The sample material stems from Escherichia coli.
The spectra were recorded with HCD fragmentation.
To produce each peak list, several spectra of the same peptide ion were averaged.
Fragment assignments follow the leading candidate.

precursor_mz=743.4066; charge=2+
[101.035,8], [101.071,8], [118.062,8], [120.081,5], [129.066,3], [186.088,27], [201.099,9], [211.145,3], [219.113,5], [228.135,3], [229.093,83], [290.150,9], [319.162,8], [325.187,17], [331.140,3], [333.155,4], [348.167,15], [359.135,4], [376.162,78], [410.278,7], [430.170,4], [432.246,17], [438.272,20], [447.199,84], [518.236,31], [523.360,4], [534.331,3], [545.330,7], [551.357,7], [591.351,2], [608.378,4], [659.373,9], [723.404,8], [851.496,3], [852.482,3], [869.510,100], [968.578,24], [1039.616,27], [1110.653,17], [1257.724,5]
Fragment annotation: 101.035 b1, 101.071 imm Q, 120.081 imm F, 201.099 a2, 211.145 PL internal, 219.113 FA internal, 228.135 LN internal, 229.093 b2, 290.150 FAA internal, 319.162 y3, 325.187 PLN internal, 348.167 a3, 359.135 b3-NH3, 376.162 b3, 430.170 b4-NH3, 432.246 y4, 438.272 PLNI internal, 447.199 b4, 518.236 b5, 545.330 y5, 551.357 PLNIL internal, 608.378 PLNILG internal, 659.373 y6, 851.496 y8-H2O, 852.482 y8-NH3, 869.510 y8, 968.578 y9, 1039.616 y10, 1110.653 y11, 1257.724 y12
First choice: (carb)-GQFAAVPLNILGDK
Est. probability: 99%
Lower-ranked matches: none
Molecular formula: C67H108N18O20
Calculated monoisotopic mass: 1484.7987 Da
Intensity explained: 90%
Backbone bonds with an ion: 10 of 13
Residues the ladder does not order: P7-L8, G12-K14